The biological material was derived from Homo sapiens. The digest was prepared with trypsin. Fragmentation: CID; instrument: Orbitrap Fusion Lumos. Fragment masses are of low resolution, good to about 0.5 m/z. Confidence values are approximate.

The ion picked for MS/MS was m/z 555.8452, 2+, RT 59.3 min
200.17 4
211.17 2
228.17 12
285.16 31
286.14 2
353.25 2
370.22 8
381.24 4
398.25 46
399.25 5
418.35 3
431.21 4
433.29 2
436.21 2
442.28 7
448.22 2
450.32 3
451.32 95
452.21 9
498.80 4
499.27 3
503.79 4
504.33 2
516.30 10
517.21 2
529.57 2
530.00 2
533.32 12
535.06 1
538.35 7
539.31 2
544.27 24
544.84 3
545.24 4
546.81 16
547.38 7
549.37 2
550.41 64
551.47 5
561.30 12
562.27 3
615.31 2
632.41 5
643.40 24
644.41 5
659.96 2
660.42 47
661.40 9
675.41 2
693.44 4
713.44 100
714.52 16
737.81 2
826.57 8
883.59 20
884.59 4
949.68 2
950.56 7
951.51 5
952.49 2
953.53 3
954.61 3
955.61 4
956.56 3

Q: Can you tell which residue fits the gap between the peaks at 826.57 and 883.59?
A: Delta = 57.02; match: glycine (G) (residue mass 57.02).

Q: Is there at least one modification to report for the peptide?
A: Yes. To be listed: a TMTpro tag on K7.

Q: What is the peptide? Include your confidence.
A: {"NLGLYVK[TMTpro]": "confident, 99%"}

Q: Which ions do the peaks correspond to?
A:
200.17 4 a2
211.17 2 b2-NH3
228.17 12 b2
285.16 31 b3
286.14 2 none
353.25 2 none
370.22 8 a4
381.24 4 b4-NH3
398.25 46 b4
399.25 5 b4 isotope
418.35 3 none
431.21 4 none
433.29 2 y1-H2O
436.21 2 none
442.28 7 y5++
448.22 2 none
450.32 3 none
451.32 95 y1
452.21 9 y1 isotope
498.80 4 y6++
499.27 3 none
503.79 4 none
504.33 2 none
516.30 10 none
517.21 2 none
529.57 2 none
530.00 2 none
533.32 12 a5 or y2-NH3
535.06 1 none
538.35 7 none
539.31 2 none
544.27 24 b5-NH3
544.84 3 none
545.24 4 none
546.81 16 p-H2O++
547.38 7 none
549.37 2 none
550.41 64 y2
551.47 5 y2 isotope
561.30 12 b5
562.27 3 b5 isotope
615.31 2 none
632.41 5 a6
643.40 24 b6-NH3
644.41 5 b6-NH3 isotope
659.96 2 none
660.42 47 b6
661.40 9 b6 isotope
675.41 2 none
693.44 4 none
713.44 100 y3
714.52 16 y3 isotope
737.81 2 none
826.57 8 y4
883.59 20 y5
884.59 4 y5 isotope
949.68 2 none
950.56 7 none
951.51 5 none
952.49 2 none
953.53 3 none
954.61 3 none
955.61 4 none
956.56 3 none

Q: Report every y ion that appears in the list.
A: y1, y2, y3, y4, y5 and y6.